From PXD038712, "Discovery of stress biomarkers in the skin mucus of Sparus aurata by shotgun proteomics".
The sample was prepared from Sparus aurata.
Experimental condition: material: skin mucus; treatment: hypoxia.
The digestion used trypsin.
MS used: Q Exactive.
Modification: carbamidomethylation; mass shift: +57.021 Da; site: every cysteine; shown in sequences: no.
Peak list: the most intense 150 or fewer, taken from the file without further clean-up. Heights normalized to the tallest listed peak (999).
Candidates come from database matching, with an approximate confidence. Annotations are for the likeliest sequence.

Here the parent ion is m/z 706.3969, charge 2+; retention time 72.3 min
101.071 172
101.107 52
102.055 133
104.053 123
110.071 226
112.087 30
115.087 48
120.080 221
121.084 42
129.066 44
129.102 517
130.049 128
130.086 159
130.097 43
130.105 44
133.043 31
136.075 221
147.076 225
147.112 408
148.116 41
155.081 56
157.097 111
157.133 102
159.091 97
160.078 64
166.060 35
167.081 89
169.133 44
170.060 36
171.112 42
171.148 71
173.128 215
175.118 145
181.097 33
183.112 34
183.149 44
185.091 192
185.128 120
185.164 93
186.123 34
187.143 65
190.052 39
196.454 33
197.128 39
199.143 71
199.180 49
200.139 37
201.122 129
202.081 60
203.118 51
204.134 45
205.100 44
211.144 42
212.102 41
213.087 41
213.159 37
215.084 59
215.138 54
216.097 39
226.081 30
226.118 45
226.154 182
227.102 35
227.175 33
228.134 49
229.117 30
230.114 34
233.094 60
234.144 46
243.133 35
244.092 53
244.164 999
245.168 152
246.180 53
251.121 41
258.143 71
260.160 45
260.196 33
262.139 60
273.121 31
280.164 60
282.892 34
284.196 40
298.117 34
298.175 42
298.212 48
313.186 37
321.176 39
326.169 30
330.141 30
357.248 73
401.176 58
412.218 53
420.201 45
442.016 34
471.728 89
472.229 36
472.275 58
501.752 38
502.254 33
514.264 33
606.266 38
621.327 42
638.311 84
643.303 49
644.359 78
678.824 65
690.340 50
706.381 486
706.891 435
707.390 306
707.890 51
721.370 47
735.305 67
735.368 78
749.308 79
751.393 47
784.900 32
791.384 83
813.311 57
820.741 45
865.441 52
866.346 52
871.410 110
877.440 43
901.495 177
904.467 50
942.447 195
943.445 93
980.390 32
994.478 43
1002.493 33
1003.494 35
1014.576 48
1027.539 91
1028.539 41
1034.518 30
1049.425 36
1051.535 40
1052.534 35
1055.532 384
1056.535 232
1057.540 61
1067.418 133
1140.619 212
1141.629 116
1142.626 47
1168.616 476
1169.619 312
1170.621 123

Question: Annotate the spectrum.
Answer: 147.112 is y1+, 244.164 is y2+, 357.248 is y3+, 229.117 is b2+, 514.264 is b4+, 643.303 is b5+, 871.410 is b7+, 942.447 is b8+, 471.728 is b8++, 1055.532 is b9+, 1168.616 is b10+, 129.102 is y1-H2O+, 130.086 is y1-NH3+, 226.154 is y2-H2O+, 201.122 is a2+, 1027.539 is a9+, 1140.619 is a10+, 298.212 is internal ALL, 101.107 is immonium K, 102.055 is immonium E, 112.087 is immonium R-NH3, 148.116 is y1+ isotope, 245.168 is y2+ isotope, 472.229 is b8++ isotope, 943.445 is b8+ isotope, 1028.539 is a9+ isotope, 1056.535 is b9+ isotope, 1057.540 is b9+ 2nd isotope, 1141.629 is a10+ isotope, 1142.626 is a10+ 2nd isotope, 1169.619 is b10+ isotope, 1170.621 is b10+ 2nd isotope

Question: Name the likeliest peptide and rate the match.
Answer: VEREEVEALLPK (high)

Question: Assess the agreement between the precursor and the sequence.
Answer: +5.2 ppm, based on a calculated m/z of 706.3932.

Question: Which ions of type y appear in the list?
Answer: y1, y2 and y3.